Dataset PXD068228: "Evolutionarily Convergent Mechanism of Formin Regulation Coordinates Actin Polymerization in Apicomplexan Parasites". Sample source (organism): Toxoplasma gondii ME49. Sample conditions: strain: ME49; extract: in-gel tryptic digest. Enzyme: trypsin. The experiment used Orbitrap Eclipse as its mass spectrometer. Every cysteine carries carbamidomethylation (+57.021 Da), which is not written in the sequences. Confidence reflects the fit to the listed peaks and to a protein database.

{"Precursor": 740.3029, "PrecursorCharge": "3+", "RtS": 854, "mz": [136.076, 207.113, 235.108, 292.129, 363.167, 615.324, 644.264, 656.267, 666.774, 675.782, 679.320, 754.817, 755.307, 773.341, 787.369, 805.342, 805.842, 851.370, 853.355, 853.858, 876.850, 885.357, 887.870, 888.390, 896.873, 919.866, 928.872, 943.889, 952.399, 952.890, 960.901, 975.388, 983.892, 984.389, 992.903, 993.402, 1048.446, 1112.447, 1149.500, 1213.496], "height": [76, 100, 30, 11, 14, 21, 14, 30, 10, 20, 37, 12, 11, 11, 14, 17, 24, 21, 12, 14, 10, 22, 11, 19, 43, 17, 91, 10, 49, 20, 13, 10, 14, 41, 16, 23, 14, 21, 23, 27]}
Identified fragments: 679.320 -> y7, 851.370 -> y9 +GD, 1112.447 -> y11 +CT, 1213.496 -> y12 +T, 675.782 -> y13++ +H, 754.817 -> y15++ +SA, 805.342 -> y16++ +T, 885.357 -> y17++ +C, 928.872 -> y18++ +S, 992.903 -> y19++ +Q, 235.108 -> b2 +AY, 363.167 -> b3 +Q, 615.324 -> y7-CH4SO, 787.369 -> y9-CH4SO, 1048.446 -> y11-CH4SO, 1149.500 -> y12-CH4SO, 666.774 -> y13-H2O++, 773.341 -> y16-CH4SO++, 853.355 -> y17-CH4SO++, 876.850 -> y17-NH3++, 896.873 -> y18-CH4SO++, 919.866 -> y18-H2O++, 960.901 -> y19-CH4SO++, 983.892 -> y19-H2O++, 984.389 -> y19-NH3++, 207.113 -> a2, 292.129 -> internal YQ, 136.076 -> immonium Y, 805.842 -> y16++ isotope, 853.858 -> y17-CH4SO++ isotope, 993.402 -> y19++ isotope
Candidate peptides:
1. AYQSCTSAHTCTGDGGGM[+15.9949]VSR (prob. 99%)
PTMs: oxidation on M18; Formula: C85H135N29O35S3; Mass error: +1.4 ppm; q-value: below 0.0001; Precursor neutral mass: 2217.887 Da; Stretches of unproven order: A1-Y2, S7-A8, C11-T12, G13-D14, G15-R21